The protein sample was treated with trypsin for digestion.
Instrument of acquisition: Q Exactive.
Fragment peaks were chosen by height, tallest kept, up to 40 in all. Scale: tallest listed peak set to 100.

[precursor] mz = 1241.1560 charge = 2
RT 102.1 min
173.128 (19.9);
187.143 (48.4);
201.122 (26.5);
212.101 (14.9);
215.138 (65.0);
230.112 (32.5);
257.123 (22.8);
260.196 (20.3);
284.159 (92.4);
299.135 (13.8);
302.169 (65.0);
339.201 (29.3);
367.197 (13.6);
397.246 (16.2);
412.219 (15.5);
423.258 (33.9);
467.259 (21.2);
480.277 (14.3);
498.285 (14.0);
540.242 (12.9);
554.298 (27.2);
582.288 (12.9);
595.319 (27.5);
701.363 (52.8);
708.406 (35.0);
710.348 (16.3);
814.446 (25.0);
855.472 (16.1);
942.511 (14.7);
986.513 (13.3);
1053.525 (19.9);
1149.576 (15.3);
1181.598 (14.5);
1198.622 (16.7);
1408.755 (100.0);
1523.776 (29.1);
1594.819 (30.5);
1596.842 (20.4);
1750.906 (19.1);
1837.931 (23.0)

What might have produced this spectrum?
{"TLSLTQSGVADPIQQQIFMYLK": 0.99}

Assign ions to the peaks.
173.128 = int. LS-CO, 187.143 = a2, 201.122 = int. LS, 212.101 = int. TQ-H2O, 215.138 = b2, 230.112 = int. TQ, 257.123 = int. QQ, 260.196 = y2, 284.159 = b3-H2O, 302.169 = b3, 339.201 = int. PIQ, 397.246 = b4-H2O, 423.258 = y3, 467.259 = int. PIQQ, 498.285 = b5-H2O, 554.298 = y4, 595.319 = int. PIQQQ, 701.363 = y5, 814.446 = y6, 942.511 = y7, 1053.525 = y8-NH3, 1181.598 = y9-NH3, 1198.622 = y9, 1408.755 = y11, 1523.776 = y12, 1594.819 = y13, 1750.906 = y15, 1837.931 = y16